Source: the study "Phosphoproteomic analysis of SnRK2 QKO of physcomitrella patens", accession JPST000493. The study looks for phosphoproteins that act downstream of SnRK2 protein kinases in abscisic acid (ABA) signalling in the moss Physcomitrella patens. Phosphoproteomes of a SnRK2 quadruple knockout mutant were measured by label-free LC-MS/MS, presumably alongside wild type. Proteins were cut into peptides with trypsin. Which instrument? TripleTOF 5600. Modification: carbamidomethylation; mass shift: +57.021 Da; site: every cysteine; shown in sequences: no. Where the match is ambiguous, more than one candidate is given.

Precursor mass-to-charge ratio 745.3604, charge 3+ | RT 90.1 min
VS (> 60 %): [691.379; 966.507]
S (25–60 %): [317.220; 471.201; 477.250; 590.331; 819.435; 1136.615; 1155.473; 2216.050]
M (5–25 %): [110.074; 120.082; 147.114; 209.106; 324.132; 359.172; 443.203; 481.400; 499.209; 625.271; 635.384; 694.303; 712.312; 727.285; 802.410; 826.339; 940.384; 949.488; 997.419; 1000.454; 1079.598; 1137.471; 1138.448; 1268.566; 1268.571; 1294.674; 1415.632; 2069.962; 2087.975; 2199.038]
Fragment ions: y1 +K = 147.114, y3 +GL = 317.220, y4 +C = 477.250, y5 +I = 590.331, y6 +T = 691.379, y7 +Q = 819.435, y8 +F = 966.507, y9 +L = 1079.598, y10 +G = 1136.615, y12 +GT = 1294.674, b2 +HA = 209.106, b3 +D = 324.132, b4 +F = 471.201, b6 +PG = 625.271, b7 +S = 712.312, b8 +N = 826.339, b9 +N = 940.384, b10 +G = 997.419, b10++ = 499.209, b12 +TG = 1155.473, b13 +L = 1268.566, b14 +F = 1415.632, b20 = 2087.975, y7-NH3 = 802.410, y8-NH3 = 949.488, b7-H2O = 694.303, b12-H2O = 1137.471, b12-NH3 = 1138.448, b20-H2O = 2069.962, a4 = 443.203, immonium H = 110.074, immonium F = 120.082
Top candidate: HADFPGSNNGTGLFQTICGLK
Reliability: 0.99
Mods: only the fixed ones; Theoretical neutral mass: 2233.0586 Da; Error: +0.3 ppm; Share of listed intensity explained: 86%; Cleavages seen: 17 of 20; Residues whose order the peaks leave open: H1-A2, P5-G6, G19-L20